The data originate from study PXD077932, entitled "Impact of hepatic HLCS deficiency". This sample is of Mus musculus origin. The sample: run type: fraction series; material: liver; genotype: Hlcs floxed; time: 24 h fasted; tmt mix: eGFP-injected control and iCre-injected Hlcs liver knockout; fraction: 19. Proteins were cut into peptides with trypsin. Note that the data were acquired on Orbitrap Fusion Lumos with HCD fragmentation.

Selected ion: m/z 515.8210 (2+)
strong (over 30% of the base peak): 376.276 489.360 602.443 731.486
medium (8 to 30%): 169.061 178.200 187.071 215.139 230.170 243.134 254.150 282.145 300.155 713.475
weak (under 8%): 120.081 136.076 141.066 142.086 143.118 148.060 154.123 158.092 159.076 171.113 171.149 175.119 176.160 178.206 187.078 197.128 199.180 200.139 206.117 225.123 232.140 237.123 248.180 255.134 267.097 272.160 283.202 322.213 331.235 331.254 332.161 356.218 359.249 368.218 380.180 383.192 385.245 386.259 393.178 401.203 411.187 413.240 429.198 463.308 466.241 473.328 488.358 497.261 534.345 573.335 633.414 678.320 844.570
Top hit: DAIEIIK[TMT6plex]
Confidence: 0.65
Other contenders: DIAEIIK[TMT6plex] (prob. 0.10)
Precursor neutral mass: 1029.627 Da
Fragment matches, taking the likeliest candidate: 489.360: y2, 376.276: y1, 602.443: y3, 731.486: y4, 187.071: b2, 243.134: internal-IE, 230.170: tag ion, 300.155: b3, 713.475: y4-18, 169.061: b2-18, 215.139: internal-IE-28, 282.145: b3-18, 411.187: b4-18, 429.198: b4, 272.160: a3, 159.076: a2, 356.218: internal-IEI, 359.249: y1-17, 225.123: internal-IE-18, 844.570: y5, 401.203: a4